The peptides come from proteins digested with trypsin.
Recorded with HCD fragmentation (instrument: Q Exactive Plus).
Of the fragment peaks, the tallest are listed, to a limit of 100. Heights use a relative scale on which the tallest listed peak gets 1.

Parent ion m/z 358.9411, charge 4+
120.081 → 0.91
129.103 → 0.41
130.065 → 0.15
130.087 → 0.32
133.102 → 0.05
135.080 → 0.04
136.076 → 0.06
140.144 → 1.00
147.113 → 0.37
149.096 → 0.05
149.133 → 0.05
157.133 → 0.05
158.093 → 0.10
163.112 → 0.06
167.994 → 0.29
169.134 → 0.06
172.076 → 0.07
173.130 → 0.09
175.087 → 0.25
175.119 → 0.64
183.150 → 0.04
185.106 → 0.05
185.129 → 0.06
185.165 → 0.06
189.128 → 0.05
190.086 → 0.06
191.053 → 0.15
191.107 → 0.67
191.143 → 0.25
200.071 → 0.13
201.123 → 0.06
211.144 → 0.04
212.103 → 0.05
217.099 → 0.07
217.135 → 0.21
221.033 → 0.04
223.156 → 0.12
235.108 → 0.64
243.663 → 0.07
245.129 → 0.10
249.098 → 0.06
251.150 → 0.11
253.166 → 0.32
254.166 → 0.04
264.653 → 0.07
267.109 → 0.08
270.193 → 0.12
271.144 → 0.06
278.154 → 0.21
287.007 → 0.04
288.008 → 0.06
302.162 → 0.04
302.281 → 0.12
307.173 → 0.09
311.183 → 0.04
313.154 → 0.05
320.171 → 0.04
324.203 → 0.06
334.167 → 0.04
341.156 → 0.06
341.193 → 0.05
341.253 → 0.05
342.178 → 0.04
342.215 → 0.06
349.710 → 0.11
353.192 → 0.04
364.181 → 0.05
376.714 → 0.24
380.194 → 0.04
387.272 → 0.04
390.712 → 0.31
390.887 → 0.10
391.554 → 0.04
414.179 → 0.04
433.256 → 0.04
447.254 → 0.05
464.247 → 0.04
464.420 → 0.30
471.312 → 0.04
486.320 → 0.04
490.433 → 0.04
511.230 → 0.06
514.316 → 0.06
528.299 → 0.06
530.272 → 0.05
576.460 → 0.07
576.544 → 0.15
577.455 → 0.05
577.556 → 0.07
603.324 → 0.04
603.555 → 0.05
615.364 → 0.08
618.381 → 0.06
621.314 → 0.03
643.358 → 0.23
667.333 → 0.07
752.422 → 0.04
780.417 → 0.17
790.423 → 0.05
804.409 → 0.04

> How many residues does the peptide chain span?
Residue count: 11.

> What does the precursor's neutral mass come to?
Neutral mass: 1431.735 Da; formula: (m/z − 1.00728) × 4.

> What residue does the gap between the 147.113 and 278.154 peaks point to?
Delta = 131.041; match: methionine (M) (residue mass 131.040).

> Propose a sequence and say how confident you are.
DFLRPFEHIMK
Confidence: high, 99%

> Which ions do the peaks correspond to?
imm. F	120.08
y1-H2O	129.10
y1-NH3	130.09
y1	147.11
a2	235.11
y4++	264.65
y2	278.15
y5-H2O++	320.17
y8+++	353.19
b6-NH3++	380.19
y9+++	390.89
internal-FEH	414.18
internal-PFEH	511.23
internal-FLRP	514.32
y4	528.30
internal-RPFE	530.27
y6	804.41